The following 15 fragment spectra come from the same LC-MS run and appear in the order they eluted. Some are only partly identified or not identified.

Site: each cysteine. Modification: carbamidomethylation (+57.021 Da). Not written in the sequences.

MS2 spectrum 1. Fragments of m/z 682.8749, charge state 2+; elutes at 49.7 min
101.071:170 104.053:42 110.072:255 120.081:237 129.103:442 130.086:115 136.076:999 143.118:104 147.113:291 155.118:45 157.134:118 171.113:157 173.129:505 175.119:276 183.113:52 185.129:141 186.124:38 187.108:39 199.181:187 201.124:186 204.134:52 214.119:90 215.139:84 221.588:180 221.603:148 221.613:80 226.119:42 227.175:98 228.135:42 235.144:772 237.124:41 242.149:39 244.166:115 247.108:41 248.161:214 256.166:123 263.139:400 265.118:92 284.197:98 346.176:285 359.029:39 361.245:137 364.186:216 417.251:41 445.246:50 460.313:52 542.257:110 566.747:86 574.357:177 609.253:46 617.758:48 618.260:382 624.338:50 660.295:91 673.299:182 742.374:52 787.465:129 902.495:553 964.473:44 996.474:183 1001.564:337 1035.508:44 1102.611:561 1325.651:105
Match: VYTVN[Deamidated]NVNVITK
Chance of being right: 0.95
Molecular formula: C61H101N15O20
Share of listed intensity explained: 62%
Source protein: Ankyrin repeat domain-containing protein 13A (ANKRD13A, Q8IZ07)
Ion assignments: 136.076: Y immonium, 235.144: a2, 1102.611: y10, 902.495: y8, 173.129: int. TV-CO, 129.103: y1-H2O, 263.139: b2, 1001.564: y9, 147.113: y1, 346.176: b3-H2O, 364.186: b3, 248.161: y2, 201.124: int. TV, 574.357: y5, 361.245: y3, 787.465: y7, 130.086: y1-NH3, 265.118: int. YT, 214.119: int. NV, 215.139: int. IT, 460.313: y4, 183.113: int. TV-H2O, 624.338: y11-H2O²⁺, 445.246: b4-H2O, 237.124: int. YT-CO, 247.108: int. YT-H2O, 186.124: int. NV-CO

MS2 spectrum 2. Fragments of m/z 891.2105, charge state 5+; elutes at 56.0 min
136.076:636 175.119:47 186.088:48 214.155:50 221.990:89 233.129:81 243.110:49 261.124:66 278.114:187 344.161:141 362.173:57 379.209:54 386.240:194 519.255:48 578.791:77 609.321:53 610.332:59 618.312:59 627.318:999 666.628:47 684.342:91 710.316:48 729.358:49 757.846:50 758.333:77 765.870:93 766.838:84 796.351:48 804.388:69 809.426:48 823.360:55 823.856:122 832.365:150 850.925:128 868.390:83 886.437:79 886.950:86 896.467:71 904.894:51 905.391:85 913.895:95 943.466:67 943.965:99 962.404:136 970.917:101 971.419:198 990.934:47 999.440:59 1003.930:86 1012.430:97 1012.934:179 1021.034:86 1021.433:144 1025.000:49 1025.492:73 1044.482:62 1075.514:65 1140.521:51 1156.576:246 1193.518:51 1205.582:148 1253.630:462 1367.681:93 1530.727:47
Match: QIHMVHKPDDDTDMYNTPYTYNAGLYNPPYSAQSHPAAK as its M+1 isotope
Chance of being right: 0.90
Molecular formula: C197H284N52O63S2
Share of listed intensity explained: 87%
Source protein: Sorbin and SH3 domain-containing protein 2 (SORBS2, O94875)
Ion assignments: 627.318: y12²⁺, 136.076: Y immonium, 1253.630: y12, 1156.576: y11, 971.419: b16²⁺ iso1, 386.240: y4, 278.114: int. YN, 1012.934: b17-NH3²⁺, 832.365: b14²⁺, 1205.582: y22²⁺, 1021.433: b17²⁺, 344.161: int. TPY-H2O, 962.404: b16-NH3²⁺, 850.925: y16²⁺, 823.856: b14-NH3²⁺, 970.917: b16²⁺, 943.965: y18²⁺ iso1, 1012.430: b17-H2O²⁺, 913.895: b15²⁺, 765.870: y14²⁺, 1367.681: y13, 684.342: y13²⁺, 905.391: b15-NH3²⁺, 766.838: b13²⁺, 233.129: int. PY-CO, 886.437: y17²⁺, 758.333: b13-NH3²⁺, 578.791: y11²⁺, 896.467: y9, 943.466: y18²⁺, 261.124: int. PY, 1075.514: y20²⁺, 610.332: y6, 618.312: y12-H2O²⁺, 362.173: int. TPY, 823.360: b14-H2O²⁺, 379.209: b3, 609.321: b5, 904.894: b15-H2O²⁺, 1193.518: b20-NH3²⁺, 214.155: a2, 757.846: b13-H2O²⁺, 729.358: b6-NH3, 1025.000: y19²⁺, 243.110: int. NAG, 710.316: int. PYTYNA, 186.088: int. NA, 809.426: y8, 1530.727: y14

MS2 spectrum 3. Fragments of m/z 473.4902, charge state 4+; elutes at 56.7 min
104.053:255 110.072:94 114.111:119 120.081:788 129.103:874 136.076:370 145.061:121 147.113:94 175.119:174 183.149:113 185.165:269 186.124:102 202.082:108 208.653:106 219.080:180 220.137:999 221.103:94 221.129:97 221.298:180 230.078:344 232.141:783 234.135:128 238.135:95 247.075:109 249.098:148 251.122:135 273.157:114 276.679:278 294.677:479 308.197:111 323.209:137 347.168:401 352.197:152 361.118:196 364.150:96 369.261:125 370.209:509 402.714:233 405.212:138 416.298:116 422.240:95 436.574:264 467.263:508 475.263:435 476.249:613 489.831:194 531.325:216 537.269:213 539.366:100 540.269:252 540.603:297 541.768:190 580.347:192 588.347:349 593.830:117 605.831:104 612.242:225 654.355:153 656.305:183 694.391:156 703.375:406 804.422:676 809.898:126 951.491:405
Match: SGKPPINDMFTDLKDGR
Chance of being right: 0.99
Molecular formula: C81H131N23O27S
Share of listed intensity explained: 65%
Source protein: Utrophin (UTRN, P46939)
Ion assignments: 120.081: F immonium, 232.141: y2, 804.422: y7, 476.249: y8²⁺, 370.209: b4, 467.263: b5, 294.677: y5²⁺, 475.263: y4, 703.375: y6, 951.491: y8, 347.168: y3, 588.347: y5, 230.078: int. ND, 540.603: y14³⁺ iso1, 104.053: M immonium, 540.269: y14³⁺, 402.714: y7²⁺, 537.269: int. PPIND, 361.118: int. NDM, 580.347: b6, 541.768: y9²⁺, 656.305: y11²⁺, 219.080: int. DM-CO, 175.119: y1, 694.391: b7, 405.212: b8²⁺, 323.209: int. KPP, 234.135: b5²⁺, 809.898: y14²⁺, 145.061: b2, 273.157: b3, 308.197: int. PPI, 247.075: int. DM, 202.082: int. ND-CO, 186.124: int. GK, 364.150: int. FTD, 238.135: y4²⁺, 422.240: int. PPIN

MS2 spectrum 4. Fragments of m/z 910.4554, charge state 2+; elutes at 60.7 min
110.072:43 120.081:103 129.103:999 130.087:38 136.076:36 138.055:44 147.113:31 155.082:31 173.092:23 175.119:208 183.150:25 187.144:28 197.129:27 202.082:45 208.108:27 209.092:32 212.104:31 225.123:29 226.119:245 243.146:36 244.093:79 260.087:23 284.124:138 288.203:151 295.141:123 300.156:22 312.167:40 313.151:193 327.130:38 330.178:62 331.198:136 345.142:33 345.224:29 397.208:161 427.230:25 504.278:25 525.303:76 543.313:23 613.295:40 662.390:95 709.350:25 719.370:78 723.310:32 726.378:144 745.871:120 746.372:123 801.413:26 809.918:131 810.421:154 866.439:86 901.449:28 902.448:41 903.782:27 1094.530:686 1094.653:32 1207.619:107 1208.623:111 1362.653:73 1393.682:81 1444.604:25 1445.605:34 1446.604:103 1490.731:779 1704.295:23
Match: SNKPGELPMFSQSELR
Chance of being right: 0.99
Molecular formula: C78H126N22O26S
Share of listed intensity explained: 60%
Source protein: Ankyrin repeat- and BTB/POZ domain-containing protein 3 (ABTB3, A6QL63)
Ion assignments: 1490.731: y13, 1094.530: y9, 175.119: y1, 313.151: b3-NH3, 397.208: int. PGEL, 810.421: y14²⁺ iso1, 288.203: y2, 726.378: b7, 284.124: int. PGE, 809.918: y14²⁺, 746.372: y13²⁺ iso1, 745.871: y13²⁺, 1208.623: y10 iso1, 1207.619: y10, 120.081: F immonium, 866.439: y7, 1393.682: y12, 719.370: y6, 330.178: b3, 202.082: b2, 312.167: b3-H2O, 613.295: b6, 327.130: int. QSE-H2O, 243.146: int. NK, 345.142: int. QSE, 155.082: int. PG, 901.449: precursor-H2O²⁺, 801.413: y14-NH3²⁺, 504.278: y4, 427.230: b4, 709.350: b7-NH3, 300.156: int. GEL

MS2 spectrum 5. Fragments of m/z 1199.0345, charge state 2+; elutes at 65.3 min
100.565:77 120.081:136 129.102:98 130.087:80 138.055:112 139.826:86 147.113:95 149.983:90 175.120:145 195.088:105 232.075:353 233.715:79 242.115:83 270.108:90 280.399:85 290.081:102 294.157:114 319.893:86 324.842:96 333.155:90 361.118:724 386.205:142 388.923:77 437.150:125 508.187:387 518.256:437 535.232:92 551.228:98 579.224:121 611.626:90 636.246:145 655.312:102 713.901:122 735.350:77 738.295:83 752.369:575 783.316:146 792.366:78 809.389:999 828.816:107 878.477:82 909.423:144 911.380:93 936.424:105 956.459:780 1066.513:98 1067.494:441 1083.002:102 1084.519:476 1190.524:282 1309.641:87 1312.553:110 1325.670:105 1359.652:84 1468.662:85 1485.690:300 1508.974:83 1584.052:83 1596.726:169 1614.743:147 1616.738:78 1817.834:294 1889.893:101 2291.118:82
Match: ACEFAGFQCQIQFGPHNEQK as its M+1 isotope
Chance of being right: 0.90
Molecular formula: C104H150N30O32S2
Share of listed intensity explained: 74%
Source protein: Talin-1 (TLN1, Q9Y490)
Ion assignments: 809.389: y7, 956.459: y8, 361.118: b3, 752.369: y6, 1084.519: y9, 1067.494: y9-NH3, 518.256: y4, 508.187: b4, 232.075: b2, 1485.690: y12, 1817.834: y15, 1596.726: y13-NH3, 783.316: b7, 636.246: b6, 909.423: y15²⁺, 386.205: y3-H2O, 120.081: F immonium, 437.150: int. CEF, 579.224: b5, 1312.553: b11, 1325.670: y11, 936.424: y16-NH3²⁺, 655.312: y5, 290.081: int. CE, 1083.002: y18²⁺, 129.102: y1-H2O, 551.228: a5, 1066.513: y9-H2O, 147.113: y1, 911.380: b8, 333.155: int. GFQ, 1468.662: y12-NH3, 130.087: y1-NH3, 792.366: y7-NH3, 735.350: y6-NH3

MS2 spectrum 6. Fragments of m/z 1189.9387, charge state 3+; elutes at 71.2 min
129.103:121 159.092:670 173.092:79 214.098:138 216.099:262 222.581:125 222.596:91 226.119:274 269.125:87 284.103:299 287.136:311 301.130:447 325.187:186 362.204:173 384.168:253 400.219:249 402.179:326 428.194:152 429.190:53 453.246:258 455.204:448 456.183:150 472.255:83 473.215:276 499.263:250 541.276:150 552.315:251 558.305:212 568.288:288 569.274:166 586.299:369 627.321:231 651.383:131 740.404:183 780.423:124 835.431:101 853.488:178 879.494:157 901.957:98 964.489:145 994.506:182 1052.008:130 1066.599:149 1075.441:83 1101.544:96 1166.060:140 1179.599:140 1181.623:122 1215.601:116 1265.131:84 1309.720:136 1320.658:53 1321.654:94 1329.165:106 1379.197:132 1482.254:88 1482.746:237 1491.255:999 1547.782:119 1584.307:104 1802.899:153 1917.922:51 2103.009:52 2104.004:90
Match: WNTALPQVQVVEVGQDGGTYDKDNVLIQHSGAK as its M+1 isotope
Chance of being right: 0.90
Molecular formula: C156H244N44O52
Share of listed intensity explained: 83%
Source protein: Rho guanine nucleotide exchange factor 10-like protein (ARHGEF10L, Q9HCE6)
Ion assignments: 1491.255: y28²⁺, 159.092: W immonium, 455.204: b4-H2O, 301.130: b2, 586.299: b5, 402.179: b3, 287.136: int. NTA, 284.103: b2-NH3, 568.288: b5-H2O, 473.215: b4, 226.119: int. PQ, 216.099: int. NT, 453.246: int. PQVQ, 384.168: b3-H2O, 552.315: int. PQVQV, 499.263: y5, 400.219: int. NTAL, 1482.746: y28-NH3²⁺, 627.321: y6, 558.305: a5, 325.187: int. PQV, 740.404: y7, 853.488: y8, 362.204: y4, 569.274: b5-NH3, 1802.899: y17, 456.183: b4-NH3, 1066.599: y10, 1166.060: y22²⁺, 1309.720: y12, 651.383: int. PQVQVV, 1052.008: y20²⁺, 1181.623: y11, 129.103: y1-H2O, 1547.782: y29²⁺, 1215.601: y23²⁺, 1329.165: y25²⁺, 901.957: y17²⁺, 1101.544: y21²⁺, 2104.004: y20 iso1, 1482.254: y28-H2O²⁺, 269.125: int. NTA-H2O, 1265.131: y24²⁺, 173.092: y4-NH3²⁺, 1320.658: y25-NH3²⁺, 2103.009: y20, 1917.922: y18

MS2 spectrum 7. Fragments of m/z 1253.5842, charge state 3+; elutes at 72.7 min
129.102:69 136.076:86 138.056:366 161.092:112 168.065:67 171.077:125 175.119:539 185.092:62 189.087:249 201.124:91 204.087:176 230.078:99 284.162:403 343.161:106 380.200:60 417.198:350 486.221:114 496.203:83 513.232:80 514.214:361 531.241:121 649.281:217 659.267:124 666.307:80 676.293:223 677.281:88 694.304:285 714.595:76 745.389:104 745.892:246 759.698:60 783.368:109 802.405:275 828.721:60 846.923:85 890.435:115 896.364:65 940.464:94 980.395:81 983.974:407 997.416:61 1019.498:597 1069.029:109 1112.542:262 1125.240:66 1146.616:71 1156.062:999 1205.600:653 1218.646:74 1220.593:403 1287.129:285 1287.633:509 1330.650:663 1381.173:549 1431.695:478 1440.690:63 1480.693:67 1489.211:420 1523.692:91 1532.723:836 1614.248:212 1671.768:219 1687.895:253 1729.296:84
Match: TSLDNYSDTTSYVSSVASTSSDRIPSAYPAGLSSDR as its M+1 isotope
Chance of being right: 0.90
Molecular formula: C157H245N43O64
Share of listed intensity explained: 81%
Source protein: Guanine nucleotide exchange protein SMCR8 (SMCR8, Q8TEV9)
Ion assignments: 1156.062: y23²⁺, 1532.723: y30²⁺, 1330.650: y26²⁺, 1205.600: y24²⁺, 1019.498: y20²⁺, 1381.173: y27²⁺, 175.119: y1, 1287.633: y25²⁺ iso1, 1431.695: y28²⁺, 1489.211: y29²⁺, 983.974: y19²⁺, 284.162: b3-H2O, 1220.593: y12, 514.214: b5-NH3, 417.198: b4, 1287.129: y25²⁺, 694.304: b6, 802.405: y8, 1112.542: y22²⁺, 189.087: b2, 745.892: y14²⁺ iso1, 676.293: b6-H2O, 1614.248: y31²⁺, 171.077: b2-H2O, 531.241: b5, 161.092: a2, 1069.029: y21²⁺, 343.161: int. LDN, 745.389: y14²⁺, 230.078: int. DN, 940.464: y18²⁺, 201.124: int. SL, 677.281: b6-NH3, 136.076: Y immonium, 980.395: b9-NH3, 513.232: b5-H2O, 666.307: a6, 1480.693: y29-NH3²⁺, 896.364: b8, 185.092: int. PS, 997.416: b9

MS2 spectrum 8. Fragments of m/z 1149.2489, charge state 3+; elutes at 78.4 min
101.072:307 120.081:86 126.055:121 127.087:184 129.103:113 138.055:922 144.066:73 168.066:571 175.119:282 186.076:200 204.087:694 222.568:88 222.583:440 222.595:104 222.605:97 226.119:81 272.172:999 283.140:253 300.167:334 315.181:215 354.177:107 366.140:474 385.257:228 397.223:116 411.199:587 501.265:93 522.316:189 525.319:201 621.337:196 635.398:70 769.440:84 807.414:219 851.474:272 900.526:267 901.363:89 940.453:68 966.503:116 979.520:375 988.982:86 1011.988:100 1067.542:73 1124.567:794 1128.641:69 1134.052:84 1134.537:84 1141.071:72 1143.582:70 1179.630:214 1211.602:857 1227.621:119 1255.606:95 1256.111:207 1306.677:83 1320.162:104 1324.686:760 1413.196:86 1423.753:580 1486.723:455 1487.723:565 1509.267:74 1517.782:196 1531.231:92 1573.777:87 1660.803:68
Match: GPQQPIWKPFPNQDSDSVVLSGTDSELHIPR as its M+1 isotope
Chance of being right: 0.60
Other candidates: GPQQPIWKPFPN[Deamidated]QDSDSVVLSGTDSELHIPR 0.15; GPQQPIWKPFPNQ[Deamidated]DSDSVVLSGTDSELHIPR 0.10
Source protein: TRAF family member-associated NF-kappa-B activator (TANK, Q92844)
Ion assignments, taking the likeliest candidate: 272.172: y2, 1211.602: y11, 1124.567: y10, 1324.686: y12, 411.199: b4, 1423.753: y13, 101.072: Q immonium, 175.119: y1, 851.474: y7, 283.140: b3, 385.257: y3, 807.414: b7, 315.181: int. WK, 1179.630: b10, 1256.111: y23²⁺ iso1, 525.319: int. PIWK, 621.337: b6, 1517.782: y27²⁺, 522.316: y4, 127.087: a2, 966.503: y8, 397.223: int. PIW, 354.177: int. PQQ, 1255.606: y23²⁺, 120.081: F immonium, 769.440: int. PIWKPF, 1306.677: y12-H2O, 226.119: int. PQ, 1509.267: y27-NH3²⁺, 1067.542: y9, 635.398: y5

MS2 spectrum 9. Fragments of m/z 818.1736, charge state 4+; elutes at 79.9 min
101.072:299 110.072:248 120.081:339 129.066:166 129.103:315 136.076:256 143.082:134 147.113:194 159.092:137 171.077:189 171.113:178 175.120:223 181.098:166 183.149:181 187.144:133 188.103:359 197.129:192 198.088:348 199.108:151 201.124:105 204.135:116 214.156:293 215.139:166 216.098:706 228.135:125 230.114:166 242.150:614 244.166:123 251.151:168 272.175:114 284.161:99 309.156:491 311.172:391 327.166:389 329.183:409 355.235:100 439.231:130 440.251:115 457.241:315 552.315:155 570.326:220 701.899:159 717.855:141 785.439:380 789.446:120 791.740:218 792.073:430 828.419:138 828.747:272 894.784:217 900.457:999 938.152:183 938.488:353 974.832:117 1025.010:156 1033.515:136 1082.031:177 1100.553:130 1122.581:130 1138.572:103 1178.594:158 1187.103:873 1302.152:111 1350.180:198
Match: NTIQLPTQPLNSEEWDKLKEDLKENTGK as its M+1 isotope
Chance of being right: 0.90
Molecular formula: C142H230N38O50
Share of listed intensity explained: 75%
Source protein: Mitochondrial ribonuclease P catalytic subunit (PRORP, O15091)
Ion assignments: 900.457: y23³⁺, 1187.103: y20²⁺, 216.098: b2, 242.150: int. IQ, 309.156: int. PTQ-H2O, 792.073: y20³⁺ iso1, 329.183: b3, 311.172: b3-H2O, 327.166: int. PTQ, 188.103: a2, 938.488: y24³⁺ iso1, 198.088: b2-H2O, 129.103: y1-H2O, 457.241: b4, 101.072: Q immonium, 214.156: int. IQ-CO, 570.326: b5, 791.740: y20³⁺, 1350.180: y23²⁺, 147.113: y1, 197.129: int. TI-H2O, 938.152: y24³⁺, 171.113: int. PT-CO, 1082.031: y18²⁺, 230.114: int. TQ, 181.098: int. PT-H2O, 215.139: int. TI, 701.899: y12²⁺, 1178.594: y20-NH3²⁺, 1025.010: y17²⁺, 552.315: b5-H2O, 199.108: int. PT, 159.092: W immonium, 1033.515: y9, 187.144: int. TI-CO, 439.231: b4-H2O, 228.135: int. LN, 789.446: y7, 204.135: y2, 440.251: int. QLPT, 1138.572: y19²⁺, 355.235: int. IQL

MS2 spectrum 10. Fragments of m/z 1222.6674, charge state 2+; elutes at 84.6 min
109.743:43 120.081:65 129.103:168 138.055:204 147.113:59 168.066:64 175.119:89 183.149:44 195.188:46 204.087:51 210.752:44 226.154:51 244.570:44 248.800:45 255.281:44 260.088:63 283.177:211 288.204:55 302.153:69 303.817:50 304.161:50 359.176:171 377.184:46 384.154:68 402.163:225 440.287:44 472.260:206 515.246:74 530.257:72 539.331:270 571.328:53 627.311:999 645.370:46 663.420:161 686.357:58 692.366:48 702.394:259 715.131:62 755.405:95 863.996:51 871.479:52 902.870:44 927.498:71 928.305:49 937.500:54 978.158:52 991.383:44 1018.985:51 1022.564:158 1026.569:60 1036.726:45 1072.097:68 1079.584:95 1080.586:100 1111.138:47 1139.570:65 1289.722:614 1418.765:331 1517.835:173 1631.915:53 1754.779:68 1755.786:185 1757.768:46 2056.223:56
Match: [Acetyl]-KMGLVDQLVEPLGPGLKPPEER
Chance of being right: 0.90
Other candidates: K[Acetyl]MGLVDQLVEPLGPGLKPPEER 0.05
The site of the modification is ambiguous.
Molecular formula: C109H182N28O33S
Share of listed intensity explained: 52%
Source protein: Trifunctional enzyme subunit alpha, mitochondrial (HADHA, P40939)
Ion assignments, taking the likeliest candidate: 627.311: y5, 1289.722: y12, 1418.765: y13, 472.260: b4, 1517.835: y14, 359.176: b3, 1022.564: y9, 1080.586: y10 iso1, 755.405: y6, 1079.584: y10, 175.119: y1, 530.257: y4, 927.498: b8, 302.153: b2, 1072.097: y20²⁺, 1026.569: b9, 686.357: b6, 937.500: y17²⁺, 571.328: b5, 871.479: y16-NH3²⁺, 226.154: int. KP, 304.161: y2, 645.370: y12²⁺

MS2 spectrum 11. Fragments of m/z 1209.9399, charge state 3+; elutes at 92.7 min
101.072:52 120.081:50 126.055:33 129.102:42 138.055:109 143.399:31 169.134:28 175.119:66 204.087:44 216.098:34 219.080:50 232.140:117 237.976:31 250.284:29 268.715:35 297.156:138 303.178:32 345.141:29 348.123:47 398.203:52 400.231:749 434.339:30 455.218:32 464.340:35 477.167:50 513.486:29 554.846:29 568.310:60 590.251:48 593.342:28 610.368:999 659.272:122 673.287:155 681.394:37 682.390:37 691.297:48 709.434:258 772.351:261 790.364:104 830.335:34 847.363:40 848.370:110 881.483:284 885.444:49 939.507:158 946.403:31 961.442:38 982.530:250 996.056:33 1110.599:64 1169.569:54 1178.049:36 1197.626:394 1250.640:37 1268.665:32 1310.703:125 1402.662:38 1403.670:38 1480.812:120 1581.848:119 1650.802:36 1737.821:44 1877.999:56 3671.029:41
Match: SMEELTVIQCTSQELPAQTGLLSQTGDVPLPAGR as its M+1 isotope
Chance of being right: 0.90
Molecular formula: C153H256N42O55S2
Share of listed intensity explained: 78%
Source protein: Uncharacterized protein FLJ45252 (Q6ZSR9)
Ion assignments: 610.368: y6, 400.231: y4, 1197.626: y12, 881.483: y9, 772.351: b7-H2O, 709.434: y7, 982.530: y10, 939.507: y19²⁺, 673.287: b6-H2O, 297.156: int. PAQ, 1310.703: y13, 1480.812: y15, 1581.848: y16, 232.140: y2, 790.364: b7, 175.119: y1, 1110.599: y11, 568.310: int. PAQTGL, 1877.999: y19, 398.203: int. PAQT, 101.072: Q immonium, 477.167: b4, 219.080: b2, 885.444: b8-H2O, 590.251: b5, 691.297: b6, 348.123: b3, 216.098: int. SQ, 996.056: y20²⁺, 303.178: y3, 345.141: int. SQE, 593.342: y6-NH3

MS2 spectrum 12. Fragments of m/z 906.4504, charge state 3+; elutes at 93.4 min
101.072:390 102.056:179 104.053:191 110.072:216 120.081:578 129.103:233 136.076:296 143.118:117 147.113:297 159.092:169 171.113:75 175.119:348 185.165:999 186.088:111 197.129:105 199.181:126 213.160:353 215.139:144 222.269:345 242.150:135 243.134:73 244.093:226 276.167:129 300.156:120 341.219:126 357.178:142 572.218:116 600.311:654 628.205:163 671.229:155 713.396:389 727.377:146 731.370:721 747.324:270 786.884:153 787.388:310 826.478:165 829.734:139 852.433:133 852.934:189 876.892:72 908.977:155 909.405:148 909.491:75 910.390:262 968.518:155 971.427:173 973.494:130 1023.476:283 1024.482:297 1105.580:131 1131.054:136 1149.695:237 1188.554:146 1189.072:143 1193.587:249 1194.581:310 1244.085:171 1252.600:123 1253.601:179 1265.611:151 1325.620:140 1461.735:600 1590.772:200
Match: VIQDSNNELLEPVCHQLFELYR as its M+1 isotope
Chance of being right: 0.90
Molecular formula: C120H186N32O38S
Share of listed intensity explained: 54%
Source protein: Hyccin 2 (HYCC2, Q8IXS8)
Ion assignments: 185.165: a2, 731.370: y11²⁺, 1461.735: y11, 120.081: F immonium, 101.072: Q immonium, 213.160: b2, 175.119: y1, 787.388: y12-H2O²⁺ iso1, 136.076: Y immonium, 244.093: int. QD, 110.072: H immonium, 1590.772: y12, 852.934: y13²⁺ iso1, 102.056: E immonium, 1244.085: y20-NH3²⁺, 968.518: y7, 908.977: y14²⁺, 786.884: y12-H2O²⁺, 1265.611: y9, 727.377: y5, 215.139: int. EL-CO, 357.178: int. IQD, 1131.054: y18²⁺, 242.150: int. IQ, 852.433: y13²⁺, 1105.580: y8, 973.494: y15²⁺, 341.219: b3, 1252.600: y20²⁺, 197.129: int. PV, 243.134: int. EL

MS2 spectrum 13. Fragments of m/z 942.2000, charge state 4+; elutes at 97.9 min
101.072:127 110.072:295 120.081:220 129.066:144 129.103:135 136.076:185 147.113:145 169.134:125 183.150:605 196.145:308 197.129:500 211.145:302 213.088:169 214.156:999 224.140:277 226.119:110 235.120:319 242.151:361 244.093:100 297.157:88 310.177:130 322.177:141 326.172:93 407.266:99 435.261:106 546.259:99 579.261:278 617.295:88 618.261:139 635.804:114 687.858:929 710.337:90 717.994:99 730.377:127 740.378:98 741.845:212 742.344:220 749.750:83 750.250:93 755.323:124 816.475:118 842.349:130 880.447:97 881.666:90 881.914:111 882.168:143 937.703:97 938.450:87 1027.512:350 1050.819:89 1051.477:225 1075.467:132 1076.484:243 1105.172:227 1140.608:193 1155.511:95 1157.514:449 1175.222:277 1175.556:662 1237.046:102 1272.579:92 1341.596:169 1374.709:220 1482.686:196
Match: QLPIYGDAIIHAYSGQNMGDMDPHIFAVAEEAYK as its M+1 isotope
Chance of being right: 0.90
Molecular formula: C169H250N42O52S2
Share of listed intensity explained: 62%
Source protein: Unconventional myosin-Vc (MYO5C, Q9NQX4)
Ion assignments: 214.156: a2, 687.858: y12²⁺, 1175.556: y32³⁺ iso1, 183.150: int. LP-CO, 242.151: b2, 1027.512: y9, 235.120: int. PH, 211.145: int. LP, 110.072: H immonium, 224.140: b2-H2O, 1175.222: y32³⁺, 1105.172: y30³⁺, 120.081: F immonium, 1374.709: y12, 136.076: Y immonium, 213.088: int. DP, 147.113: y1, 882.168: y32⁴⁺ iso2, 322.177: b3-NH3, 129.103: y1-H2O, 310.177: y2, 101.072: a1, 881.914: y32⁴⁺ iso1, 435.261: b4-NH3, 1237.046: y22²⁺, 244.093: int. GDA, 546.259: int. PIYGD, 880.447: y8, 937.703: precursor-NH3⁴⁺, 1155.511: y21²⁺, 881.666: y32⁴⁺, 710.337: y6, 1050.819: y29³⁺, 617.295: int. PIYGDA

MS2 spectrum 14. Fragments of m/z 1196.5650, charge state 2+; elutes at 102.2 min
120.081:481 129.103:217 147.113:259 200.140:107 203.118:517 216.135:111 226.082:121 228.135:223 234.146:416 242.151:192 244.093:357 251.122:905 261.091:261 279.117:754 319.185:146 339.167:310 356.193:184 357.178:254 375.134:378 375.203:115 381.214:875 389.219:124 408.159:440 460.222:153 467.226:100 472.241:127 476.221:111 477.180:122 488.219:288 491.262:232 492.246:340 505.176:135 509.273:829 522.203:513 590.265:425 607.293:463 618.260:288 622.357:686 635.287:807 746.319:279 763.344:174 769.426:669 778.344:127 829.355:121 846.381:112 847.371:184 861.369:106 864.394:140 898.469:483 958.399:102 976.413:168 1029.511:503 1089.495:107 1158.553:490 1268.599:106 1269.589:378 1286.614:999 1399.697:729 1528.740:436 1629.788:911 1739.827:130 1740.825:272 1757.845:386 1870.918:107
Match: FMENLQTEIQEMEFLQFSK
Chance of being right: 0.99
Molecular formula: C107H162N24O34S2
Share of listed intensity explained: 90%
Source protein: Calcium uptake protein 2, mitochondrial (MICU2, Q8IYU8)
Ion assignments: 1286.614: y10, 1629.788: y13, 251.122: a2, 381.214: y3, 509.273: y4, 635.287: b5, 279.117: b2, 1399.697: y11, 622.357: y5, 769.426: y6, 522.203: b4, 1029.511: y8, 1158.553: y9, 898.469: y7, 120.081: F immonium, 607.293: a5, 408.159: b3, 1528.740: y12, 234.146: y2, 1757.845: y14, 375.134: int. MEN, 1269.589: y10-NH3, 244.093: int. EN, 492.246: y4-NH3, 339.167: int. ENL-H2O, 488.219: int. MENL, 618.260: b5-NH3, 746.319: b6-NH3, 1740.825: y14-NH3, 261.091: int. ME, 147.113: y1, 357.178: int. ENL, 491.262: y4-H2O, 228.135: int. NL, 129.103: y1-H2O, 242.151: int. LQ, 847.371: b7-NH3, 356.193: int. NLQ, 763.344: b6, 976.413: b8-NH3, 864.394: b7, 505.176: b4-NH3, 1739.827: y14-H2O, 472.241: int. LQTE, 389.219: int. FLQ, 226.082: int. EN-H2O, 846.381: b7-H2O, 216.135: y2-H2O, 200.140: int. NL-CO, 1870.918: y15, 1089.495: b9-NH3, 1268.599: y10-H2O

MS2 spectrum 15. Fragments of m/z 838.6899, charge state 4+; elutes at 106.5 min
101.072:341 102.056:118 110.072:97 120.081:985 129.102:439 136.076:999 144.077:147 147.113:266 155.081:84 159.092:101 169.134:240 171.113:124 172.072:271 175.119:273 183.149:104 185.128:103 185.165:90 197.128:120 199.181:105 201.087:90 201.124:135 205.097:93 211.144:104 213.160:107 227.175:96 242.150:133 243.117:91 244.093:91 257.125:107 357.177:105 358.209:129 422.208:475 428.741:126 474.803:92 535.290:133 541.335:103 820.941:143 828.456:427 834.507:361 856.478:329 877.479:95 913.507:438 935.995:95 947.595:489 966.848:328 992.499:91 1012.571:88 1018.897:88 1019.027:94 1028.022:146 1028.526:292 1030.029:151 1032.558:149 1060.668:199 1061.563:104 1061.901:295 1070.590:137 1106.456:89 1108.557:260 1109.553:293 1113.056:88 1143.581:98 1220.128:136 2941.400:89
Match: [Acetyl]-QSPVPILHGAAALADDLAEELQNKPLNSEIR
Chance of being right: 0.90
Molecular formula: C146H239N41O49
Share of listed intensity explained: 20%
Source protein: MAGUK p55 subfamily member 7 (MPP7, Q5T2T1)
Ion assignments: 828.456: y7, 101.072: Q immonium, 966.848: y27³⁺, 1028.526: y18²⁺ iso1, 175.119: y1, 1028.022: y18²⁺, 820.941: y14²⁺, 1070.590: y9, 102.056: E immonium, 110.072: H immonium, 877.479: y15²⁺, 1019.027: y18-H2O²⁺, 992.499: y17²⁺

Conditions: Origin (species): Homo sapiens. Sample conditions: material: kidney tissue; method: LC-MS/MS, Q Exactive HF. Protease used: trypsin. Fragmentation technique: HCD.